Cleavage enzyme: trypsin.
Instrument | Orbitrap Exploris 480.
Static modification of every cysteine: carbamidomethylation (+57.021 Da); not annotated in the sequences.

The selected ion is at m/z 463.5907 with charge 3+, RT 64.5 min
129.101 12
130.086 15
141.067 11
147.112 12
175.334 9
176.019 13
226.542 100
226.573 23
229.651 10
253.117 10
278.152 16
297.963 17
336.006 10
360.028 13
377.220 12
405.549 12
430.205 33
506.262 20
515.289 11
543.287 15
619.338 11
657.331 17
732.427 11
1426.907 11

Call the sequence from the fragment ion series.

Precursor m/z 463.5907, charge 3+, neutral mass 1387.750 Da.

We read the y series from the C-terminus, starting from water plus a proton (19.018):
y1 147.112: +128.094 = K
y2 278.152: +131.040 = M
y3 377.220: +99.068 = V
y4 506.262: +129.042 = E
y6 732.427: +226.165 = a gap consistent with L/I + L/I
Subtracting the last y ion from MH+: 656.33 = a gap, left open

For the b series, read from the N-terminus and start from a proton (1.007):
b? 430.205: +429.198 = a gap, left open
b? 543.287: +113.082 = L/I
b? 657.331: +114.044 = N

That gives [gap 429.198]LN[gap 226.165]EVMK; these steps do not settle the rest. Mass does not tell L from I, so L stands for either.

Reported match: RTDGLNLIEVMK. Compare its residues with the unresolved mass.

- RTDG: calculated 429.197, observed 429.198
- LI: calculated 226.168, observed 226.165
Total: 1387.749 Da calculated, 1387.750 Da from the precursor.

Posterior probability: 99%
Identified fragments: y1 = 147.112, y2 = 278.152, y3 = 377.220, y4 = 506.262, y6 = 732.427, b4 = 430.205, b5 = 543.287, b6 = 657.331, y1-H2O = 129.101, y1-NH3 = 130.086, a5 = 515.289